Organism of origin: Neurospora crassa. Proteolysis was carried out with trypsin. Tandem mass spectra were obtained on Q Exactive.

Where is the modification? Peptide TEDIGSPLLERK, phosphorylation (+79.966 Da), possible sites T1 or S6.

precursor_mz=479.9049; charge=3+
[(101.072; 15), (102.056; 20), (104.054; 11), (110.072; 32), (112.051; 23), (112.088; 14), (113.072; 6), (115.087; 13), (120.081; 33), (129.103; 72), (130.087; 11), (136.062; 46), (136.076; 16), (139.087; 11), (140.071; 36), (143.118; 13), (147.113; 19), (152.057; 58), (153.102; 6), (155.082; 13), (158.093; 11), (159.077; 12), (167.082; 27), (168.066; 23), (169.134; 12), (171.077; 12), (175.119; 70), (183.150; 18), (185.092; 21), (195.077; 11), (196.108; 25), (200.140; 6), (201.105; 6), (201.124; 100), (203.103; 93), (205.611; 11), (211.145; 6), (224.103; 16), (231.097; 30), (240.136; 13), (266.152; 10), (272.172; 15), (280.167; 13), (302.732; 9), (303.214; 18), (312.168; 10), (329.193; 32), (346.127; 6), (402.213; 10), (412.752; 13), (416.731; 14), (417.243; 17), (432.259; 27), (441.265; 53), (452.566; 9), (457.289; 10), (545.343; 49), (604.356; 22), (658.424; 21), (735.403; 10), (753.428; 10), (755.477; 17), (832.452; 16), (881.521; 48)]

It sits on S6: TEDIGS(+79.97)PLLERK. Evidence: b2 at 231.097 and b3 at 346.127. Fits S6. Does not fit T1.

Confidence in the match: 99%
Peaks accounted for:
  147.113 y1
  303.214 y2
  432.259 y3
  545.343 y4
  658.424 y5
  755.477 y6
  231.097 b2
  346.127 b3
  129.103 y1-H2O
  130.087 y1-NH3
  412.752 y7-H3PO4(2+)
  881.521 y8-H3PO4
  441.265 y8-H3PO4(2+)
  203.103 a2
  102.056 imm(E)
  112.088 imm(R-NH3)